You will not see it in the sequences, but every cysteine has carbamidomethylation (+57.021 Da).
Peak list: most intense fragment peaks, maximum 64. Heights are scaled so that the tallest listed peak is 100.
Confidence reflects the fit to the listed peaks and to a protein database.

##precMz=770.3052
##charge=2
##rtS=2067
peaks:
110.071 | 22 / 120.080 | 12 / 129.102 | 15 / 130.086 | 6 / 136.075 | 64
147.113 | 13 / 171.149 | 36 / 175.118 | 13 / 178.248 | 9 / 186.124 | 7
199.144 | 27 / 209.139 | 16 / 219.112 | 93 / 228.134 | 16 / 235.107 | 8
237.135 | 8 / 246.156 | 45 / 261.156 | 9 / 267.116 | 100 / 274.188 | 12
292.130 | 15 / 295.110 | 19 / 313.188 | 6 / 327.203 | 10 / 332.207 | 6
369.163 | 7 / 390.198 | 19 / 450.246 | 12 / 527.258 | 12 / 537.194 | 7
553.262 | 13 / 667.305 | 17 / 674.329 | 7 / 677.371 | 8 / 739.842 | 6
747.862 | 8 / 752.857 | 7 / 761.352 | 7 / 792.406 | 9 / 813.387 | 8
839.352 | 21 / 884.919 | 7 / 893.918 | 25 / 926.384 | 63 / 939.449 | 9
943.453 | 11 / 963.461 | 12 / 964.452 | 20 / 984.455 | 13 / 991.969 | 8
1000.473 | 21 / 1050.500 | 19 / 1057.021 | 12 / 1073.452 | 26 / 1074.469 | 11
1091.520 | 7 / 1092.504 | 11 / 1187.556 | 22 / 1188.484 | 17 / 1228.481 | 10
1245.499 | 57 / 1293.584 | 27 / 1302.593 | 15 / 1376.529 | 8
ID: YMGN(deam)FSGDNYNEK - near certain, 98%
Formula: C66H90N16O25S
Theoretical neutral mass: 1538.5984 Da
Mass error: -1.6 ppm
Matched intensity: 42%
Bond coverage: 10 of 12
Precursor neutral mass: 1538.596 Da
Order not fixed by the main ion series: G7-D8, N11-E12
Peak annotations: 120.080 (imm(F)), 129.102 (y1-H2O), 130.086 (y1-NH3), 136.075 (imm(Y)), 147.113 (y1), 267.116 (a2), 292.130 (internal-FSG), 295.110 (b2), 390.198 (y3), 553.262 (y4), 667.305 (y5), 839.352 (y7), 926.384 (y8), 1073.452 (y9), 1188.484 (y10), 1228.481 (y11-NH3), 1245.499 (y11), 1376.529 (y12)

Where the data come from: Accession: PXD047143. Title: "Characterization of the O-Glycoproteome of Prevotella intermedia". The analysed material came from Prevotella intermedia ATCC 25611 = DSM 20706. Experimental condition: strain: ATCC 25611. Digested with trypsin. Acquisition instrument: Orbitrap Fusion Lumos.